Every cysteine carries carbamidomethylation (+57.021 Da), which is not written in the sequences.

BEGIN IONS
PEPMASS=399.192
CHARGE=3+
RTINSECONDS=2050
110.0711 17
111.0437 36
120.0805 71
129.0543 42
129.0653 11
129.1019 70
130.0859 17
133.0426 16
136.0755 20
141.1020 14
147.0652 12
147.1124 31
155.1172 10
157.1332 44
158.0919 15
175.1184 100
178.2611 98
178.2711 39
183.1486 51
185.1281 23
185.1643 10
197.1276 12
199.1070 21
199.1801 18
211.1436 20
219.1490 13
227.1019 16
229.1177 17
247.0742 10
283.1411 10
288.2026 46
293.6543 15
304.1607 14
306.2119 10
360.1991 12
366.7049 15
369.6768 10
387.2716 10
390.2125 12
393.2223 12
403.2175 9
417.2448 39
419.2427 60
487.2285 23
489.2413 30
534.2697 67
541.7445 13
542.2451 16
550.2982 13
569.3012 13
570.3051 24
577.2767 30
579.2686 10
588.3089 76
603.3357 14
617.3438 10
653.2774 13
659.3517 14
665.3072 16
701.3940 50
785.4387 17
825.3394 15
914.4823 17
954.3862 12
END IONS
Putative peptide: LKECMDMLR [99%]
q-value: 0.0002
Assignments:
| m/z | ion |
|---|---|
| 133.0426 | imm C(cam) |
| 158.0919 | y1-NH3 |
| 175.1184 | y1 |
| 288.2026 | y2 |
| 419.2427 | y3 |
| 534.2697 | y4 |
| 541.7445 | y8++ |
| 542.2451 | y8++ isotope |
| 665.3072 | y5 |
| 825.3394 | y6 |
| 954.3862 | y7 |

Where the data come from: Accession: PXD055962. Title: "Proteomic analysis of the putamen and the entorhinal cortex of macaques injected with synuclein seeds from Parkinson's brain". Experimental condition: organism: Papio (baboon). Proteins were cut into peptides with trypsin. Spectra were recorded on Orbitrap Fusion Lumos using HCD fragmentation.